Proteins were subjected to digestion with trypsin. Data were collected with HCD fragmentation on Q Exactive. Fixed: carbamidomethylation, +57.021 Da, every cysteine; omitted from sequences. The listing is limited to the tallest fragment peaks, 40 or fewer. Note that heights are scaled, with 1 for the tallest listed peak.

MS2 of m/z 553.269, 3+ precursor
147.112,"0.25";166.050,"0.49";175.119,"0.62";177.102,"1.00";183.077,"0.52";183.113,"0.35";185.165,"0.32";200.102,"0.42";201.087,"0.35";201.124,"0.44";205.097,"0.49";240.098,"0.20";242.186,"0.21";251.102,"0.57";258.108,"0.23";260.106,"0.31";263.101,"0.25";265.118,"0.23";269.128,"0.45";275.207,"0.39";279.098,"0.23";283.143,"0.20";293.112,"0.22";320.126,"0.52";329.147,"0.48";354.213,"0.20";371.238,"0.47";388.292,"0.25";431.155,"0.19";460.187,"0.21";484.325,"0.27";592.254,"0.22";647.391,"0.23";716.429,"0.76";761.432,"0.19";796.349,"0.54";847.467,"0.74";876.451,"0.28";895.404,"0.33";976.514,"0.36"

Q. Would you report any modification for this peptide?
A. No reportable modification.

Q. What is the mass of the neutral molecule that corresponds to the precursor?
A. Evaluating 3 × (m/z − 1.00728) gives 1656.785 Da.

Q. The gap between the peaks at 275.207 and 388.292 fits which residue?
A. The step is 113.085; leucine or isoleucine (L/I) has residue mass 113.084 and matches it.

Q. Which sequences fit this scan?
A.
1. AQGFDYEMAEQLKK - high

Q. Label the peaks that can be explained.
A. 147.112 [y1+], 183.077 [b2-NH3+], 200.102 [b2+], 240.098 [b3-NH3+], 275.207 [y2+], 320.126 [GFD internal], 329.147 [AEQ internal], 388.292 [y3+], 460.187 [MAEQ internal], 716.429 [y6+], 847.467 [y7+], 976.514 [y8+]
Likely also present: EVDNYLPVR, charge 2, m/z 552.79; its peaks: 175.119 [y1+], 371.238 [y3+], 484.325 [y4+], 761.432 [y6+], 876.451 [y7+]